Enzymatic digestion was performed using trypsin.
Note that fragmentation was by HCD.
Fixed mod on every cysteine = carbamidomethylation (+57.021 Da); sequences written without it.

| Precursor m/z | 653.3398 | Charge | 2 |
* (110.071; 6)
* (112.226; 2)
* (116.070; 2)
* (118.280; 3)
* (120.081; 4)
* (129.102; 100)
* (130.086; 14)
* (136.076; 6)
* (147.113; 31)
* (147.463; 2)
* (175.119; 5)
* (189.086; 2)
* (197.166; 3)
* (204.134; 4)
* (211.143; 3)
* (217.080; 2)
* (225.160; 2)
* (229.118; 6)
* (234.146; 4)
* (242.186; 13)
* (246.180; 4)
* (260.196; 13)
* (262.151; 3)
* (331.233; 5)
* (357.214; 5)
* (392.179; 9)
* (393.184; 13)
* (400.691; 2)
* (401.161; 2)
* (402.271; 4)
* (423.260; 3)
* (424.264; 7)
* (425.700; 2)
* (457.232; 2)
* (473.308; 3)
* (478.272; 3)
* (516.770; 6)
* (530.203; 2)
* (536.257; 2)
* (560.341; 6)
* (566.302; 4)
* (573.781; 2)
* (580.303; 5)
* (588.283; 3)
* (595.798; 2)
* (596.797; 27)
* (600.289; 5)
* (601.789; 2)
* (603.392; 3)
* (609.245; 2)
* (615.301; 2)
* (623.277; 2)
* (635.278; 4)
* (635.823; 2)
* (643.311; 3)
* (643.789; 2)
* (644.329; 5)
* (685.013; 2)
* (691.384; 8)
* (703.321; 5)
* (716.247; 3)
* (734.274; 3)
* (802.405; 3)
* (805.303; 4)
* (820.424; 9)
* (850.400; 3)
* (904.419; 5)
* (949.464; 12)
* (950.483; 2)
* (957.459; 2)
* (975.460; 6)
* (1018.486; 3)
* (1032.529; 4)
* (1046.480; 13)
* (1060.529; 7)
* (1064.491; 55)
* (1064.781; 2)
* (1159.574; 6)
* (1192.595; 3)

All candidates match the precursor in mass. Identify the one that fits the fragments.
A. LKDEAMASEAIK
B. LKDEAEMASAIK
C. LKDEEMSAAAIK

C, sequence LKDEEMSAAAIK.

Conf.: 99%
Fragment annotation: 129.102 y1-H2O+, 1064.491 y10+, 147.113 y1+, 596.797 y11++, 130.086 y1-NH3+, 260.196 y2+, 1046.480 b10+, 242.186 b2+, 949.464 y9+, 820.424 y8+, 691.384 y7+, 1159.574 b11+, 560.341 y6+, 357.214 b3+, 644.329 precursor-H2O++, 331.233 y3+, 904.419 b8+, 402.271 y4+, 473.308 y5+, 588.283 y11-NH3++, 1018.486 a10+, 802.405 y8-H2O+, 1192.595 y11+, 615.301 b5+, 225.160 b2-NH3+